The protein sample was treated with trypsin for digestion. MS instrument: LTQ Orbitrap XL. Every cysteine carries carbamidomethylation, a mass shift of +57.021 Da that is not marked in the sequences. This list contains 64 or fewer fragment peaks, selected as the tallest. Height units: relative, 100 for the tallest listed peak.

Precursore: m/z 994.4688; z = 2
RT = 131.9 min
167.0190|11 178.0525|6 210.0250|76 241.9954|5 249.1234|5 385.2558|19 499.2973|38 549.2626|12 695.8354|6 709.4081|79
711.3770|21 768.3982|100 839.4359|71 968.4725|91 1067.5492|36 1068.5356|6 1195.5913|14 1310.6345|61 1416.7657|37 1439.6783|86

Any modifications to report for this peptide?
No modification to report.

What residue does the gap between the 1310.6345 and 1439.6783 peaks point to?
Between the peaks lies a gap of 129.0438, matching glutamate (E), for which the residue mass is 129.0426.

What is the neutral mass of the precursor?
1986.923 Da. Working: subtract the proton mass 1.00728 from the m/z, then multiply by 2.

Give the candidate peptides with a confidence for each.
  FTSNVEDQVEAGPDNPLR [very high, 99%]

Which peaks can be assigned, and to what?
y3 at 385.2558, y4 at 499.2973, y6 at 711.3770, y7 at 768.3982, y8 at 839.4359, y9 at 968.4725, y10 at 1067.5492, y11 at 1195.5913, y12 at 1310.6345, y13 at 1439.6783, b2 at 249.1234, b5 at 549.2626

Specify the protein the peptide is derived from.
DUF1285 domain-containing protein (PP_1971, Q88LG2), residues 113 to 130.

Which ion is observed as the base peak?
The identity of the m/z 768.3982 peak is y7: the last 7 residues (GPDNPLR), charge 1+.